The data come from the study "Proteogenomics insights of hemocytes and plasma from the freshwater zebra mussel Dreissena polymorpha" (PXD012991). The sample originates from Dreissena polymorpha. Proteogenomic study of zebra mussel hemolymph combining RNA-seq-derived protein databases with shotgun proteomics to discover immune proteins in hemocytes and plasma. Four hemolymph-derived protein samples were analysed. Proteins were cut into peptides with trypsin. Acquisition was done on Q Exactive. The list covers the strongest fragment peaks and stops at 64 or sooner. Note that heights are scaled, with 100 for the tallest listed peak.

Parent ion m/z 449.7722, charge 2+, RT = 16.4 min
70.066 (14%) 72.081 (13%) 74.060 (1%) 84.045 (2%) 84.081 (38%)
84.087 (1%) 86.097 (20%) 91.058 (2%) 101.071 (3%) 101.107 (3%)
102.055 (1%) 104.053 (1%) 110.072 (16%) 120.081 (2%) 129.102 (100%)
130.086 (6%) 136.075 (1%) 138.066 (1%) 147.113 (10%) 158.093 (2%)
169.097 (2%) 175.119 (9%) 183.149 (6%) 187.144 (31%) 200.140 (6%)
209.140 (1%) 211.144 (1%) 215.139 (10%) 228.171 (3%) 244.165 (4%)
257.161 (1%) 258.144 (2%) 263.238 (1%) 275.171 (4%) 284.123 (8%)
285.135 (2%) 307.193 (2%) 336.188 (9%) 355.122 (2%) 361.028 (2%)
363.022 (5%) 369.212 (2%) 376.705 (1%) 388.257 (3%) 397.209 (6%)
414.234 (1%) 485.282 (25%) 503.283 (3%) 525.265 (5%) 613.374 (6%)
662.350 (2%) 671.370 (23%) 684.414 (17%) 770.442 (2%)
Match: KVPADLQK (high)
Precursor mass error: +1.6 ppm
Intensity explained: 63%
Measured neutral mass: 897.530 Da
Order taken from the database: P3-A4
Labelled peaks:
- immonium P, 70.066
- immonium V, 72.081
- immonium Q-NH3, 84.045
- immonium K-NH3, 84.081
- immonium L/I, 86.097
- immonium Q, 101.071
- a1, 101.107
- y1-H2O, 129.102
- y1-NH3, 130.086
- y1, 147.113
- b2-NH3, 211.144
- b2, 228.171
- y2-H2O, 257.161
- y2-NH3, 258.144
- y2, 275.171
- int. PAD, 284.123
- y6++, 336.188
- y3, 388.257
- int. PADL, 397.209
- y4, 503.283
- int. PADLQ, 525.265
- y6, 671.370
- y7, 770.442